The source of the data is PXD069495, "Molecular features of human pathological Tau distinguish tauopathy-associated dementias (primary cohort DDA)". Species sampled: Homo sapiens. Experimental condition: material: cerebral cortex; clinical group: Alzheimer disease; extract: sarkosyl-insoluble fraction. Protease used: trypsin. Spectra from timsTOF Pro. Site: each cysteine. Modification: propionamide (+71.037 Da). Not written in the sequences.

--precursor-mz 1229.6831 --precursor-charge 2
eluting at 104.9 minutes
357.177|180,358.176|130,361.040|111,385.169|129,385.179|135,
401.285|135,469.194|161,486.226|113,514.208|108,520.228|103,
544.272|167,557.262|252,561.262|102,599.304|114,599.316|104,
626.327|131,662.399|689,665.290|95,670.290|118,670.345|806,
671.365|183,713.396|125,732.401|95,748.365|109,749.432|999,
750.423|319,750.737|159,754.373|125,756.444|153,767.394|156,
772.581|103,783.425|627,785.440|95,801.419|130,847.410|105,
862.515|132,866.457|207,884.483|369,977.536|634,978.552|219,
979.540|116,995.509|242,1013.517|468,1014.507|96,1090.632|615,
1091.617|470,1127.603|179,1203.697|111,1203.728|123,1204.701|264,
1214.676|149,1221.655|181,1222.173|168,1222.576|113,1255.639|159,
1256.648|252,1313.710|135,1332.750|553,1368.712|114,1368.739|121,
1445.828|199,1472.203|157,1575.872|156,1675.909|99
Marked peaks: y6 (749.432), b6 (670.345), y5 (662.399), y8 (977.536), b7 (783.425), y9 (1090.632), y11 (1332.750), b9 (1013.517), b8 (884.483), b9-H2O (995.509), b8-H2O (866.457), y12 (1445.828), b3 (357.177), b11 (1255.639), y3 (401.285), y7 (862.515), b12 (1368.739), b5 (599.304), y10 (1203.697), y14 (1675.909), y6-NH3 (732.401)
Rank 1: IENLEALTELEILDISFNLLR
Estimated confidence: firm, 98%
Chemical formula: C111H184N26O36 | Precursor mass error: +6.1 ppm | Share of listed intensity explained: 53% | Cleavages seen: 14 of 20 | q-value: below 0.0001 | Neutral mass: 2457.352 Da | Order taken from the database: I1-N3, L4-E5, F17-N18, L19-R21